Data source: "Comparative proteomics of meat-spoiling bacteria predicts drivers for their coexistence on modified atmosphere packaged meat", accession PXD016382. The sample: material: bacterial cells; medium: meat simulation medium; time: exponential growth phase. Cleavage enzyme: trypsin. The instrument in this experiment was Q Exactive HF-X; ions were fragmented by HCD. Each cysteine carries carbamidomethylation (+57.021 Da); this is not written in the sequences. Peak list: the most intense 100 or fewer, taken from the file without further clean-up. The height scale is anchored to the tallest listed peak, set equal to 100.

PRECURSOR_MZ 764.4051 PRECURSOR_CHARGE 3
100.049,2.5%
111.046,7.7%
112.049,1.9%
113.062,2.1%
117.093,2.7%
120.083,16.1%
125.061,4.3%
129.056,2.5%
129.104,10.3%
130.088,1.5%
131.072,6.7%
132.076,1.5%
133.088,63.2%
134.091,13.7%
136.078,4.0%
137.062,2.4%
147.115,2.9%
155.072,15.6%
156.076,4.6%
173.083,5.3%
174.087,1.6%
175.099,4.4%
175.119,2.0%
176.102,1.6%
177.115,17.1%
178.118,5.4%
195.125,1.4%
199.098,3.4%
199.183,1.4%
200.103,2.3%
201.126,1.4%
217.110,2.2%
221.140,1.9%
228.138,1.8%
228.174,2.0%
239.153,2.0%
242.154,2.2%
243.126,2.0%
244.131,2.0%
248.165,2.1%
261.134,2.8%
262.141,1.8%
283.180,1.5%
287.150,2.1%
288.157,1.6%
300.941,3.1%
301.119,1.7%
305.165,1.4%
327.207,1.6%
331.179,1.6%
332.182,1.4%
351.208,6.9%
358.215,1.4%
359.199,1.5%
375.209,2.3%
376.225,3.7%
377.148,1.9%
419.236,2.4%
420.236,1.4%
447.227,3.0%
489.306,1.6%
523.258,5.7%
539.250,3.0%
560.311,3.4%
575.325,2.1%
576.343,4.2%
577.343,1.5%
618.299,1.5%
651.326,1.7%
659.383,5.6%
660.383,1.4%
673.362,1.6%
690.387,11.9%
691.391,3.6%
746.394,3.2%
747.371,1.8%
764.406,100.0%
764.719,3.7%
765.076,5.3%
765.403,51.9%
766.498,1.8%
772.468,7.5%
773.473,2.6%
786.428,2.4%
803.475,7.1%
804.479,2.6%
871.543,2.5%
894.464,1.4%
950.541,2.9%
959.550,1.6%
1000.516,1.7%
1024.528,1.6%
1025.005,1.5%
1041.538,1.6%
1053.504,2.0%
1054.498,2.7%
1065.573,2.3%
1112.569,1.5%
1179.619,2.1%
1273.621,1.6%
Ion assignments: immonium F 120.083; y1-18 129.104; y1-17 130.088; immonium Y 136.078; y1 147.115; b2 228.174; y2 248.165; internal-AND 301.119; y3-18 358.215; y3-17 359.199; internal-FIN 375.209; y3 376.225; internal-NDF 377.148; y4 489.306; b5-17 560.311; y5 576.343; y5 iso1 577.343; y6-17 673.362; y6 690.387; y6 iso1 691.391; y7 803.475; y7 iso1 804.479; b8 894.464; y8 950.541; b9-17 1024.528; b9 1041.538; y9 1065.573; b10 1112.569; y10 1179.619
Best hit: VKYVSSETFANDFINSIQTK (high)
Mods: none
Formula: C103H159N25O34
Calculated mass: 2290.1481 Da
Precursor error: +19.8 ppm
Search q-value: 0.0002
Observed mass: 2290.193 Da